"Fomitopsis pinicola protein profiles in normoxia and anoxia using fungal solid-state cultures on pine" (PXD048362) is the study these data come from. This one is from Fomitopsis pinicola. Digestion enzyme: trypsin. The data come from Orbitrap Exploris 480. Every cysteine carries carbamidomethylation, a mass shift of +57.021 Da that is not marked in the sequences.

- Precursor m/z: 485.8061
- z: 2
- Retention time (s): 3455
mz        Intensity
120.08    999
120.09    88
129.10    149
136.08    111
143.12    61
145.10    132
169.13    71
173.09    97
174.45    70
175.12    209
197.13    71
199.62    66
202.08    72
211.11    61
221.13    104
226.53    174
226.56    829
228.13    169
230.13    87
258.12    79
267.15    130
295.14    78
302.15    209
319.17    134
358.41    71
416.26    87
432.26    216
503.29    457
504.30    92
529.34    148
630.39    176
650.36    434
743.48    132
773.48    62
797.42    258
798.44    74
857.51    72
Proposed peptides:
* LNLTLAVAR	secure
PTMs: none
Chemical formula: C43H79N13O12
Theoretical neutral mass: 969.5971 Da
Precursor error: +0.5 ppm
Bond coverage: 5 of 8
Source protein: Protein DOM34 homolog (FOMPIDRAFT_1115471, S8G023)
Neutral mass: 969.598 Da
Stretches of unproven order: L1-N2, A6-A8
Peak assignments: 175.12 (y1), 416.26 (y4), 529.34 (y5), 630.39 (y6), 743.48 (y7), 228.13 (b2), 211.11 (b2-NH3)
Probable second peptide in the scan: ATFFAIGSR/2 at m/z 485.26, with 173.09 (b2), 319.17 (y3), 432.26 (y4), 503.29 (y5), 650.36 (y6), 797.42 (y7)